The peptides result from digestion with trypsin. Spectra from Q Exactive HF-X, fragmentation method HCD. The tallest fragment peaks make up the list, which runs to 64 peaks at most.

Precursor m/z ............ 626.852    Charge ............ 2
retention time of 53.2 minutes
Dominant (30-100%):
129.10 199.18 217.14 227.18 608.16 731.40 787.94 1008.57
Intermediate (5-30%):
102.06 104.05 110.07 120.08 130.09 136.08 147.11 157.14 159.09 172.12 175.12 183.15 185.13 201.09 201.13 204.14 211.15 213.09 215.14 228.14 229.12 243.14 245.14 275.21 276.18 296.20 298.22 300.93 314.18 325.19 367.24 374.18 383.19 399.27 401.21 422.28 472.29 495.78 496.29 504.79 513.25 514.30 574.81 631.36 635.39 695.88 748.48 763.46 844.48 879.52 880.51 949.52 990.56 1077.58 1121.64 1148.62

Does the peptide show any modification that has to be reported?
No modifications to list.

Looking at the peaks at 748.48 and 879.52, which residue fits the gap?
A residue mass of 131.04, that of methionine (M), matches the observed gap of 131.04.

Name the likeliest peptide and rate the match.
MIEMLNVFKK
Confidence: 99%

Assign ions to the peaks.
102.06	imm E
104.05	imm M
120.08	imm F
129.10	y1-H2O+
130.09	y1-NH3+
147.11	y1+
217.14	a2+
245.14	b2+
275.21	y2+
374.18	b3+
422.28	y3+
495.78	y8-H2O++
504.79	y8++
635.39	y5+
748.48	y6+
879.52	y7+
990.56	y8-H2O+
1008.57	y8+
1121.64	y9+